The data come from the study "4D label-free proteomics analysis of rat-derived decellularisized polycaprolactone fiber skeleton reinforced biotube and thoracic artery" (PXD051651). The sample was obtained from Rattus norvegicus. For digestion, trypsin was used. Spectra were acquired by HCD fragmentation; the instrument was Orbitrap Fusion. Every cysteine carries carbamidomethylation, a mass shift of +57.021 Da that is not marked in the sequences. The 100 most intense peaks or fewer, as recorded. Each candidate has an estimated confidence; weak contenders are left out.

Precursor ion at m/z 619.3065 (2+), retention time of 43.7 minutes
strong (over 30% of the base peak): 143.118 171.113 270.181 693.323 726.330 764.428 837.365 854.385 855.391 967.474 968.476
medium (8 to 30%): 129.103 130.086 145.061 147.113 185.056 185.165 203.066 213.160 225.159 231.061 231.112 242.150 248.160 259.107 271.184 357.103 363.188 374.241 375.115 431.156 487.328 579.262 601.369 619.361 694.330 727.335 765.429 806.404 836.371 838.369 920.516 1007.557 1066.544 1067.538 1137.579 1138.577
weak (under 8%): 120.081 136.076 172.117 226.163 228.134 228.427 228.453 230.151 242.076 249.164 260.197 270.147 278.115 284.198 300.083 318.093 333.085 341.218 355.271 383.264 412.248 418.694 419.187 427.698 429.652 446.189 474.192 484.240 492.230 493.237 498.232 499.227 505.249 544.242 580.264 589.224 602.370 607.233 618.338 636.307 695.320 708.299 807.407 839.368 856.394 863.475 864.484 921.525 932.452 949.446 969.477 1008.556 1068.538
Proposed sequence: DDSGVYNINLK (high, 99%)
Modified residues: none
Formula: C53H84N14O20
Theoretical neutral mass: 1236.5986 Da
Cleavages seen: 9 of 10
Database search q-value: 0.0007
Protein match: Myosin-binding protein C, slow-type (Mybpc1, Q63518)
Organism: Rattus norvegicus
Observed mass: 1236.598 Da
Residues the ladder does not order: none
Interpreted peaks:
- y1, 147.113
- y2, 260.197
- y3, 374.241
- y4, 487.328
- y5, 601.369
- y6, 764.428
- y8, 920.516
- y9, 1007.557
- b2, 231.061
- b3, 318.093
- b4, 375.115
- y1-18, 129.103
- y1-17, 130.086
- b3-18, 300.083
- b4-18, 357.103
- a2, 203.066
- internal-INL, 341.218
- Y immonium, 136.076
- y5 isotope, 602.370
- y6 isotope, 765.429
- y8 isotope, 921.525
- y9 isotope, 1008.556
Another precursor seems to contribute: VAVIQFSEDTK, 2+, precursor 618.83. Ions: b2 171.113, y2 248.160, b3 270.181, y3 363.188, b4 383.264, y4 492.230, y5 579.262, y6 726.330, y7 854.385, y8 967.474, y9 1066.544, y10 1137.579